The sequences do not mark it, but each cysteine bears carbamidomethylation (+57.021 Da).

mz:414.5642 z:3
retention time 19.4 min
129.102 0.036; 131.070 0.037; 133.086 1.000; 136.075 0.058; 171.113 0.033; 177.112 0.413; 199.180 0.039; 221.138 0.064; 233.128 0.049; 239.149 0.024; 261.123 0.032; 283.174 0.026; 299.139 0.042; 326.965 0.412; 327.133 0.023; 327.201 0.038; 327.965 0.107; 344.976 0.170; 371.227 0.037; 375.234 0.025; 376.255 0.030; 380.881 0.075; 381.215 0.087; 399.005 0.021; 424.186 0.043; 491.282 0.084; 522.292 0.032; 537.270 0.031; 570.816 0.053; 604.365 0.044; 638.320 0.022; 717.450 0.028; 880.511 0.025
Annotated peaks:
381.215 → y9^3 13C
491.282 → y4
380.881 → y9^3
136.075 → Imm-Y
570.816 → y9^2
604.365 → y5
129.102 → y1-18
171.113 → a2
522.292 → y8^2
376.255 → y3
717.450 → y6
880.511 → y7
638.320 → b5
Likeliest peptide: TPYYLIDKTK
How sure: 0.90
Modified residues: none
Mass error: +0.3 ppm
Share of listed intensity explained: 19%
Bond coverage: 7 of 9
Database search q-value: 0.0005

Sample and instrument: The sample: material: biological traces on historical clothing; extract: SDS-PAGE single band, trypsin digest. Proteins were cut into peptides with trypsin. For these measurements the instrument was Orbitrap Astral.